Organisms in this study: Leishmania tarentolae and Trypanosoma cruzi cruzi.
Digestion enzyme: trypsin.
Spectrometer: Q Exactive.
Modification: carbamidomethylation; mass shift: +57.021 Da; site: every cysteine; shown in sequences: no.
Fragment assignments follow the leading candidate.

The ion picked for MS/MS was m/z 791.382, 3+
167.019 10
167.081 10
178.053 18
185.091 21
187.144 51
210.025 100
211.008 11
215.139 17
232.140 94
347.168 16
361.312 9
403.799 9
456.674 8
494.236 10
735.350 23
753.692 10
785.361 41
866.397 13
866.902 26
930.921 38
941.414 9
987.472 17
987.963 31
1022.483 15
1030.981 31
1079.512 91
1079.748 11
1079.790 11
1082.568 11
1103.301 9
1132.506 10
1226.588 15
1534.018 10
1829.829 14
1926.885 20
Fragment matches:
int(PS-H2O): 167.08
int(PS): 185.09
a2: 187.14
b2: 215.14
y2: 232.14
y3: 347.17
y4: 494.24
y12^2+: 735.35
y19^3+: 753.69
y7: 785.36
y14^2+: 866.40
y14^2+ isotope: 866.90
y15^2+: 930.92
y16^2+: 987.47
y17^2+: 1030.98
Potential peptides:
  ITPSIEFDRSFFFGSFFN[Deamidated]GR (99%)
Modified residues: deamidation on N18
Elemental formula: C113H154N26O31
Calculated mass: 2371.1273 Da
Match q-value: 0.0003
Observed mass: 2371.124 Da
Residues whose order the peaks leave open: F7-D8, R9-F13, G14-F16, G19-R20